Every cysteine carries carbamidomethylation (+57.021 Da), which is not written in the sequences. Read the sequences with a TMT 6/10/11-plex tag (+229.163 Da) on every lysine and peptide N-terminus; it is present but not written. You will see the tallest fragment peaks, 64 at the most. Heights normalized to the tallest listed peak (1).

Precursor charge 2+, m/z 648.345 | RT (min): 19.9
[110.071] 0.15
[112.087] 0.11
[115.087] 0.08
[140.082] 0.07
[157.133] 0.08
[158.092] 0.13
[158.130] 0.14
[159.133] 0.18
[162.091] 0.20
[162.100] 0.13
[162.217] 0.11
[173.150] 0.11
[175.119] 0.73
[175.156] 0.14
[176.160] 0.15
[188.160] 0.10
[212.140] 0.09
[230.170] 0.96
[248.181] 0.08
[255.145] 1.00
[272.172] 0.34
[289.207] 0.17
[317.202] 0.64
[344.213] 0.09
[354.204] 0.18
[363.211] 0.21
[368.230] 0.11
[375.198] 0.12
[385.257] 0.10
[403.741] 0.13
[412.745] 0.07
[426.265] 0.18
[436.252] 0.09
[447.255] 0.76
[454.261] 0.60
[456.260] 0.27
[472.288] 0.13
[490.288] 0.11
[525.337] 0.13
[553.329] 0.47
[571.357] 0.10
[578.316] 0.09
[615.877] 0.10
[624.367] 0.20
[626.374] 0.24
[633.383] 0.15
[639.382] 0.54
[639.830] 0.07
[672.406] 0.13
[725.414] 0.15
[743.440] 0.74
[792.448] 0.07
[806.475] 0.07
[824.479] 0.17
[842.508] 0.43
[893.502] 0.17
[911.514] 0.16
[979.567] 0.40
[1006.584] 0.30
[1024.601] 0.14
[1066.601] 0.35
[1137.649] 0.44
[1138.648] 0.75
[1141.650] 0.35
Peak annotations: 230.170 = cleaved tag; 175.119 = y1+; 158.092 = y1-NH3+; 375.198 = y3+; 112.087 = imm. R-NH3; 344.213 = b1+; 578.316 = b3+; 792.448 = b5+; 639.830 = precursor-NH3++
Proposed peptide: NAYLTEAER (fairly confident)
Calculated mass: 1294.6720 Da; Cleavages seen: 5 of 8; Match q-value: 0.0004; Protein match: Pantothenate synthetase (panC, A0ABX6NH73); Protein positions: 188-196; Species: Oceanidesulfovibrio marinus; Stretches of unproven order: A2-Y3, L4-T5, A7-E8

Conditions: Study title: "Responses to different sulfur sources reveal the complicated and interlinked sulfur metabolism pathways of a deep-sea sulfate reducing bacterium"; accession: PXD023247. Species of origin: Oceanidesulfovibrio marinus. Conditions of this sample: run type: fraction series; strain: CS1; material: cells. The digestion used trypsin. Peptides were fragmented with HCD and the spectra were recorded on Q Exactive Plus.